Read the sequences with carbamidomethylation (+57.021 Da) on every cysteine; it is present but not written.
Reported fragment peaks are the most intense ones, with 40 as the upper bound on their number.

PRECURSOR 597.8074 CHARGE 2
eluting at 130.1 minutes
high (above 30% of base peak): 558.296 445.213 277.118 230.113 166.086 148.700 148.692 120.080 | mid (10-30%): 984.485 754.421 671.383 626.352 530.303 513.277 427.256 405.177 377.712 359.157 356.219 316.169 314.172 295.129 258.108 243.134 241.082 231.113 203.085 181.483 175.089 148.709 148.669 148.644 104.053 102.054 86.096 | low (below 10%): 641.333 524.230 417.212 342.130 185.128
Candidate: MALELLTQEF
Assignment confidence: 99%
Modifications: none; Molecular formula: C54H87N11O17S; Theoretical neutral mass: 1193.6002 Da; Precursor error: +0.0 ppm; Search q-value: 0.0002; Observed mass: 1193.600 Da; Stretches of unproven order: M1-A2, T7-Q8
Explained peaks:
86.096,imm L/I
102.054,imm E
104.053,imm M
120.080,imm F
166.086,y1
175.089,a2
185.128,internal AL
203.085,b2
230.113,internal TQ
243.134,internal LE
258.108,internal QE
277.118,y2-H2O
295.129,y2
314.172,internal ALE
316.169,b3
356.219,internal LEL
359.157,internal TQE
405.177,y3-H2O
427.256,internal ALEL
445.213,b4
524.230,y4
530.303,a5
558.296,b5
671.383,b6
754.421,b7-H2O

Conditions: This one is from Homo sapiens. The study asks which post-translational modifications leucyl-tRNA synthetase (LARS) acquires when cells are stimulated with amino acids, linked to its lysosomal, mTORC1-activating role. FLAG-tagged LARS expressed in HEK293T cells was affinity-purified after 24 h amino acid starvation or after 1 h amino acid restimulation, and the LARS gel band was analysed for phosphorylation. The sample: strain: HEK293T; material: cells; genotype: overexpression of FLAG-tagged LARS; extract: anti-FLAG affinity purification, in-gel digest of LARS band. The protease here was trypsin. Acquisition was done on Orbitrap Eclipse.